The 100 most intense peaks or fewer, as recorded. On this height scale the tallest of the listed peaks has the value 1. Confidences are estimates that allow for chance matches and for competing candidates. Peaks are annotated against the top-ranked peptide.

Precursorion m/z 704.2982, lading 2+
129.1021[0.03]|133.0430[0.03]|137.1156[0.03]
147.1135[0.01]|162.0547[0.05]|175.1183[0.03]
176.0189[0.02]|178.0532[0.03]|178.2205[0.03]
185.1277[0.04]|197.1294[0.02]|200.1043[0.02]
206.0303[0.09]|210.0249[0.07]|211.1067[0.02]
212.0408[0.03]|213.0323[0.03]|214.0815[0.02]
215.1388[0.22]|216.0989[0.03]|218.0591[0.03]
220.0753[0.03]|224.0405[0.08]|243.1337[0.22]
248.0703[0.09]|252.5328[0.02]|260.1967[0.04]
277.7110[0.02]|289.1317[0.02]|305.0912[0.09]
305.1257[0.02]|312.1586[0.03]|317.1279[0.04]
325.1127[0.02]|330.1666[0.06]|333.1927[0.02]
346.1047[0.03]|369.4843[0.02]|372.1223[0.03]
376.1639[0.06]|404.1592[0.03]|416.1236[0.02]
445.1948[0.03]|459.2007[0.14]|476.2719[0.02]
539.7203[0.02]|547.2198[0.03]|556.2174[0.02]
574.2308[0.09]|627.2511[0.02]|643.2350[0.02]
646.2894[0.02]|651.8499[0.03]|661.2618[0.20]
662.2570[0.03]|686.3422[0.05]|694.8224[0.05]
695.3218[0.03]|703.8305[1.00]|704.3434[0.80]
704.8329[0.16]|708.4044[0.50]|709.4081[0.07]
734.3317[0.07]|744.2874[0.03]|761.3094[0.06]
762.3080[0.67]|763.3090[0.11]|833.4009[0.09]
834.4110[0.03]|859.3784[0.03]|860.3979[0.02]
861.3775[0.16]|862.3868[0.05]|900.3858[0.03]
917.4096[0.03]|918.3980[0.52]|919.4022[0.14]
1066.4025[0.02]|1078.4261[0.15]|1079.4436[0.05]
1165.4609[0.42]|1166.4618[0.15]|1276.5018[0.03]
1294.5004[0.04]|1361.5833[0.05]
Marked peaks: C(cam) immonium at 133.0430, y1 at 185.1277, a2 at 215.1388, int(C(cam)G) at 218.0591, int(SC(cam)-CO) at 220.0753, b2 at 243.1337, int(SC(cam)) at 248.0703, int(SC(cam)G) at 305.0912, b3-H2O at 312.1586, int(C(cam)GV) at 317.1279, b3 at 330.1666, int(SC(cam)GV) at 404.1592, y3 at 459.2007, y9 2+ at 539.7203, b5 at 547.2198, y4-H2O at 556.2174, y4 at 574.2308, b6 at 646.2894, y5 at 661.2618, y6 at 762.3080, y6 13C at 763.3090, y7 at 861.3775, y7 13C at 862.3868, y8-H2O at 900.3858, y8 at 918.3980, y8 13C at 919.4022, y9 at 1078.4261, y10 at 1165.4609, y10 13C at 1166.4618, y11-H2O at 1276.5018, y11 at 1294.5004
Putative IDs: {"LESC(cam)GVTSDNC(cam)R(+10)": 0.99}
PTMs: carbamidomethylation on C4, carbamidomethylation on C11 and a heavy SILAC label on R12
Elemental formula: C46[13C]6H88N14[15N]4O23S2
Monoisotopic mass: 1406.5794 Da
Share of listed intensity explained: 48%
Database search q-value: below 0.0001

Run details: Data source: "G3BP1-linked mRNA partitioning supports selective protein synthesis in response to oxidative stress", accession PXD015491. Derived from Homo sapiens. Enzyme: trypsin. Run on Orbitrap Fusion Lumos, fragmented with HCD.